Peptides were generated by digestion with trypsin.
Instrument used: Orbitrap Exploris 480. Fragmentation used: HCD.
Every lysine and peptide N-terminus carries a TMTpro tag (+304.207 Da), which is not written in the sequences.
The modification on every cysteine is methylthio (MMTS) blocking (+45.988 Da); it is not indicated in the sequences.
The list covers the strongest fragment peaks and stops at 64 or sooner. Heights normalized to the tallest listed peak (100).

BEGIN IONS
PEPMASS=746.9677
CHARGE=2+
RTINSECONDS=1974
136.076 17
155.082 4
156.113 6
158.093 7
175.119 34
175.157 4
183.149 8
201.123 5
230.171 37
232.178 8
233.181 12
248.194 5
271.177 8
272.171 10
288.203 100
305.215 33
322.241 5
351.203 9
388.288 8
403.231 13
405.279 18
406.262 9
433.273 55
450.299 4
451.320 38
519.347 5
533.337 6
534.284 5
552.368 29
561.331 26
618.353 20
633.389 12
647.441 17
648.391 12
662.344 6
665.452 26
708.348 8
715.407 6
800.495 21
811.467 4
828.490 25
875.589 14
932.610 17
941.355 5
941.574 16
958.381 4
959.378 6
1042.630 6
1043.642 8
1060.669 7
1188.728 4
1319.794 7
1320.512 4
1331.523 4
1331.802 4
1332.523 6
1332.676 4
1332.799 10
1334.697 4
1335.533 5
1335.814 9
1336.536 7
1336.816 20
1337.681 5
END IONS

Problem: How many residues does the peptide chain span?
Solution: The peptide is 8 residues long.

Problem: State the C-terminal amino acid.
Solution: K, that is, lysine.

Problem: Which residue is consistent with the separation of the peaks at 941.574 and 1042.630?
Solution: The distance between the peaks is 101.056, which fits the residue mass of threonine (T), 101.048.

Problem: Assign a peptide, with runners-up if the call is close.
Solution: QQGPILTK [0.99]

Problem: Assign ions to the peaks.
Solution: 451.32 y1; 552.37 y2; 665.45 y3; 875.59 y5; 932.61 y6; 1060.67 y7; 433.27 b1; 561.33 b2; 618.35 b3; 715.41 b4; 828.49 b5; 941.57 b6; 1042.63 b7; 647.44 y3-H2O; 1043.64 y7-NH3; 811.47 b5-NH3; 405.28 a1; 533.34 a2; 800.50 a5; 305.22 cleaved tag

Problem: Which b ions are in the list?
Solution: b1, b2, b3, b4, b5, b6 and b7.

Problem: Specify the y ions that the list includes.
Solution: y1, y2, y3, y5, y6 and y7.